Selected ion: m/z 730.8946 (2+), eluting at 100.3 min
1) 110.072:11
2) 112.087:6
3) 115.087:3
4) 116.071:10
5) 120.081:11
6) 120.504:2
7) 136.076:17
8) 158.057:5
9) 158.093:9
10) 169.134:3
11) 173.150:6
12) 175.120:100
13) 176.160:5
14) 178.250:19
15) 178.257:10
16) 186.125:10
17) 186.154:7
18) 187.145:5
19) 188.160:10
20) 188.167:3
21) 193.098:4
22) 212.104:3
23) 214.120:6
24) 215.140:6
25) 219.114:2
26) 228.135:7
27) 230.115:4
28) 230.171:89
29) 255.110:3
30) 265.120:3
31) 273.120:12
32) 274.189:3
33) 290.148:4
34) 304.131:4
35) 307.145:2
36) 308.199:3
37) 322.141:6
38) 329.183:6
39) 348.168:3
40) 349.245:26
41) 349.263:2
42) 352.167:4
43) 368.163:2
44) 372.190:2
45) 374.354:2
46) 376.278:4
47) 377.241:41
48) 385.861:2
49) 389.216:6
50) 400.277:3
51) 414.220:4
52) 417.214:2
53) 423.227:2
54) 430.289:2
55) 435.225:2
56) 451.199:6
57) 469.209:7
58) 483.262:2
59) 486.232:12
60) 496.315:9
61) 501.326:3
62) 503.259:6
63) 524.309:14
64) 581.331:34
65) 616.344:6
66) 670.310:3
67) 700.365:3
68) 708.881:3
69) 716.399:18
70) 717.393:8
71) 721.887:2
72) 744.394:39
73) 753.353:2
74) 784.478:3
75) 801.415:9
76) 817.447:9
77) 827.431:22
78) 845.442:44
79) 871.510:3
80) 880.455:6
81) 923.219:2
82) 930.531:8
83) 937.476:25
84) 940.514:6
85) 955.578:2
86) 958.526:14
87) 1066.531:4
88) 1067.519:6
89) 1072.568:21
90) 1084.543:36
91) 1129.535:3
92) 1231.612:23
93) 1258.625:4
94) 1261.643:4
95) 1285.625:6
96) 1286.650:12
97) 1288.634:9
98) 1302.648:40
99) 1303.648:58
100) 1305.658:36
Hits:
1) [TMT6plex]-FFGYTINVDR, probability 0.99
Formula: C66[13C]4H102N15[15N]O18
Calculated monoisotopic mass: 1459.7663 Da
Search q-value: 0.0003
Source protein: Stage 0 sporulation protein A homolog (Dhaf_3481, B8FQ38)
Taxon: Desulfitobacterium hafniense
Precursor neutral mass: 1459.775 Da
Order not shown by the fragments: none
Fragment matches: 112.087: immonium R-NH3, 120.081: immonium F, 136.076: immonium Y, 158.093: y1-NH3, 175.120: y1, 186.125: int NV-CO, 187.145: int TI-CO, 214.120: int NV, 215.140: int TI, 228.135: int IN, 230.171: intact tag, 265.120: int YT, 273.120: y2-NH3, 290.148: y2, 304.131: int GYT-H2O, 322.141: int GYT, 329.183: int TIN, 349.245: a1, 368.163: int FGY, 372.190: y3-NH3, 377.241: b1, 389.216: y3, 435.225: int GYTI, 469.209: int FGYT, 486.232: y4-NH3, 496.315: a2, 503.259: y4, 524.309: b2, 581.331: b3, 616.344: y5, 700.365: y6-NH3, 716.399: a4, 717.393: y6, 721.887: precursor-H2O 2+, 744.394: b4, 817.447: a5, 827.431: b5-H2O, 845.442: b5, 880.455: y7, 930.531: a6, 937.476: y8, 940.514: b6-H2O, 958.526: b6, 1066.531: y9-H2O, 1067.519: y9-NH3, 1072.568: b7, 1084.543: y9

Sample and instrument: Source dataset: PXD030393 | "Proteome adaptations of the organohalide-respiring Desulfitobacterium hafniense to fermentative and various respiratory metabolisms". The analysed material came from Desulfitobacterium hafniense DCB-2. Sample details: strain: DCB-2; material: cells; extract: OFF-Gel peptide fraction; fraction: 05. The digest was prepared with trypsin. These are HCD spectra acquired on Orbitrap Fusion Lumos.